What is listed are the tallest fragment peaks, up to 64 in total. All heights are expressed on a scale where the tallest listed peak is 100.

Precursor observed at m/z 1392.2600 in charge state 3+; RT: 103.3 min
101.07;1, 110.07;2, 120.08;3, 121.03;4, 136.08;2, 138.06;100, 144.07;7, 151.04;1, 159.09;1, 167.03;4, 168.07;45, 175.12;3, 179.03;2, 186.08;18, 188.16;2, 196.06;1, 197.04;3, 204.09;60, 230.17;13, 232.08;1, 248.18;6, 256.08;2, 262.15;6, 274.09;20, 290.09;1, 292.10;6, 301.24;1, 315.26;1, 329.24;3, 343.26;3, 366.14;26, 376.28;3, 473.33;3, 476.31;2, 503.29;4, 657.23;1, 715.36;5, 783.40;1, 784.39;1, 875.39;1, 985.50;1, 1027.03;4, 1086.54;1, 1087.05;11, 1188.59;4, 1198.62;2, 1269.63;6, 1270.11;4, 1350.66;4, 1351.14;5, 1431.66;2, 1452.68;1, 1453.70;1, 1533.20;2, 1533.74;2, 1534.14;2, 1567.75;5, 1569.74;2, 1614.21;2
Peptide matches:
1. (+229.16)-LC(+57.02)PDC(+57.02)PLLAPLN(+2204.77)DSR - 90%
Molecular formula: C165[13C]4H277N28[15N]O87S2; Share of listed intensity explained: 79%; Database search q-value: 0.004; Organism: Bos taurus; Precursor neutral mass: 4173.758 Da
Assigned peaks: 175.12: y1 | 262.15: y2 | 343.26: b1 | 503.29: b2 | 715.36: b4 | 875.39: b5 | 1198.62: b8 | 315.26: a1 | 138.06: HexNAc fragment oxonium | 144.07: HexNAc fragment oxonium | 168.07: HexNAc-2H2O oxonium | 186.08: HexNAc-H2O oxonium | 204.09: HexNAc oxonium | 274.09: NeuAc-H2O oxonium | 292.10: NeuAc oxonium | 366.14: HexHexNAc oxonium | 657.23: HexHexNAcNeuAc oxonium | 985.50: Y0(2+) | 1087.05: Y1(2+) | 1188.59: Y2(2+) | 1350.66: Y4(2+) | 1431.66: Y5(2+) | 230.17: whole tag

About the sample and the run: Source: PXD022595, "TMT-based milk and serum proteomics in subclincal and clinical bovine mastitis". Species of origin: Bos taurus. Recorded for this sample: material: serum. Protein digestion was performed with trypsin. Acquisition instrument: Q Exactive.